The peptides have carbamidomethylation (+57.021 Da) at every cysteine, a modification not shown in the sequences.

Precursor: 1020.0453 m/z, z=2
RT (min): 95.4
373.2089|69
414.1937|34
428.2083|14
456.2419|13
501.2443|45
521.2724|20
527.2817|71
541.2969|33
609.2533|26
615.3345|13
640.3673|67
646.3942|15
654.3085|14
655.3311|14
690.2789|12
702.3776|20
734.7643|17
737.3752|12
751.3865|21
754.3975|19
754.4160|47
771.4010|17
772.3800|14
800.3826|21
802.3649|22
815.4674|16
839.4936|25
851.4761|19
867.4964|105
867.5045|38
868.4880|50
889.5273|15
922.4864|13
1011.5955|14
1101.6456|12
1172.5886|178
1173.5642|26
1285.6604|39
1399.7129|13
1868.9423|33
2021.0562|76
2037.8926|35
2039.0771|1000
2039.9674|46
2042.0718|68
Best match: VAAGDILNLPMELSIEPEK - 0.99
Molecular formula: C90H151N21O30S; Precursor mass error: +5.1 ppm; Share of listed intensity explained: 70%; Bonds covered: 9 of 18; Precursor neutral mass: 2038.076 Da; Order taken from the database: V1-A2, A3-D5, P10-L13, I15-E16, P17-K19
Fragment matches:
- y3, 373.2089
- b5, 414.1937
- internal-DILN, 456.2419
- b6, 527.2817
- y5, 615.3345
- b7, 640.3673
- y6, 702.3776
- b8-NH3, 737.3752
- b8, 754.4160
- a9, 839.4936
- b9, 867.4964
- y10, 1172.5886
- y11, 1285.6604
- y12, 1399.7129
- y17, 1868.9423
- parent, 2039.0771

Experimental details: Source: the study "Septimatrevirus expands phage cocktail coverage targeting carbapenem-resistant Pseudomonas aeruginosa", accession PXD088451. Protease for the digest: trypsin. The data come from timsTOF HT.